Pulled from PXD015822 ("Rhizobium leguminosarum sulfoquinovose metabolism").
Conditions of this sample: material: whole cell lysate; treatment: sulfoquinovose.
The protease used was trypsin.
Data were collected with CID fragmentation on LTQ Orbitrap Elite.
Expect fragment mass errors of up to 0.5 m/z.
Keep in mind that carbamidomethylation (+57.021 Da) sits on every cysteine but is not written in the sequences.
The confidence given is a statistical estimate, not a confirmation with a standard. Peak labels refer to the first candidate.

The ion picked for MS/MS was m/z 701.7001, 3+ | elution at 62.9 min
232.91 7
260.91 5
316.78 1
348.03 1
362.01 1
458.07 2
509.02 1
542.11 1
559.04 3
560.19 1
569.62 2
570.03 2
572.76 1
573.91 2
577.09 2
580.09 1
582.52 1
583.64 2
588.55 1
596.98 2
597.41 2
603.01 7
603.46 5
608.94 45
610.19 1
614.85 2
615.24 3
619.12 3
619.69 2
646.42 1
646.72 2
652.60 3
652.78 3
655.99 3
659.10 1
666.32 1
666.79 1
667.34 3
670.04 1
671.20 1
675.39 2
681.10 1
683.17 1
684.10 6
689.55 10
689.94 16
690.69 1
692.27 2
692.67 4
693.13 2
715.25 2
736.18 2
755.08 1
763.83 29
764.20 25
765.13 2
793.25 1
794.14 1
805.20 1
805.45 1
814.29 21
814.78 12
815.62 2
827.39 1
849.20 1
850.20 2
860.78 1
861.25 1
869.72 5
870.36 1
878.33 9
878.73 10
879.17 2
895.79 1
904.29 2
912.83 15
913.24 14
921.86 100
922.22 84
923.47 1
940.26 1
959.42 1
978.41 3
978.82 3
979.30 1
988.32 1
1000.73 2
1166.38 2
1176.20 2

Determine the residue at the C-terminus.
K, that is, lysine.

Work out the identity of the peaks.
921.86: y18 2+ | 763.83: y15 2+ | 814.29: y16 2+ | 912.83: y18-H2O 2+ | 878.73: y17 2+ | 978.41: y19 2+ | 652.78: y19 3+ | 715.25: y14 2+

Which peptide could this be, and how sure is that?
1) FLSQTPLATASHLTCVGATK [0.99]

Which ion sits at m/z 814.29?
m/z 814.29 represents y16 2+, namely the last 16 residues (TPLATASHLTCVGATK), charge 2+.

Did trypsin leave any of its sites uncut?
None were missed.

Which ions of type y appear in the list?
y14, y15, y16, y17, y18 and y19.

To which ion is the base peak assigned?
mz=921.86; ion=y18 2+; description=the last 18 residues (SQTPLATASHLTCVGATK), charge 2+